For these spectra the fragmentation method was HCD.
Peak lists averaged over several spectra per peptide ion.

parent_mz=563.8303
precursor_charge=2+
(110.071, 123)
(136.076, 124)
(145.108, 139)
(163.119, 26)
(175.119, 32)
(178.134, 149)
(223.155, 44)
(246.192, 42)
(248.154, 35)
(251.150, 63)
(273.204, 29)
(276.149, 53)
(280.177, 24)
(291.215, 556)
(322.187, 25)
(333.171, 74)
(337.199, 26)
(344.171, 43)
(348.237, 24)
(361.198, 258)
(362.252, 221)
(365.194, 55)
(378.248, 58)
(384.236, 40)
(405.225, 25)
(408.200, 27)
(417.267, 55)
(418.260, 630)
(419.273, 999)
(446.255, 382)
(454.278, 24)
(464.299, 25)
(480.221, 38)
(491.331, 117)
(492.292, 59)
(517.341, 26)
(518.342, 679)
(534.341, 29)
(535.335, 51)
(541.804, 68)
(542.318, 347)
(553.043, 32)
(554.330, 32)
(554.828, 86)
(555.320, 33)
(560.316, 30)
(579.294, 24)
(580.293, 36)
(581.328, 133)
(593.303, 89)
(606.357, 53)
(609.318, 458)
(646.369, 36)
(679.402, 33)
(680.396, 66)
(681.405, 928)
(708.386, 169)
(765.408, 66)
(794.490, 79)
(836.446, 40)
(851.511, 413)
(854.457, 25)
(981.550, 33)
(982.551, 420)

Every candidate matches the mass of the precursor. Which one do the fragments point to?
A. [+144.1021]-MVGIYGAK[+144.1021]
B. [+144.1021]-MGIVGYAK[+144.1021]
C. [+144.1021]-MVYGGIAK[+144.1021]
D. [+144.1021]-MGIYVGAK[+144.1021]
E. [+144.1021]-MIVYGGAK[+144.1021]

[+144.1021]-MGIYVGAK[+144.1021], candidate D.

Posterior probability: 0.99
Peak identities: 291.22 [y1], 362.25 [y2], 419.27 [y3], 518.34 [y4], 681.41 [y5], 794.49 [y6], 851.51 [y7], 276.15 [b1], 333.17 [b2], 446.26 [b3], 609.32 [b4], 708.39 [b5], 765.41 [b6], 836.45 [b7], 273.20 [y1-H2O], 248.15 [a1], 418.26 [a3], 581.33 [a4], 680.40 [a5], 554.83 [precursor-H2O++], 555.32 [precursor-NH3++], 136.08 [Y immonium], 145.11 [tag ion]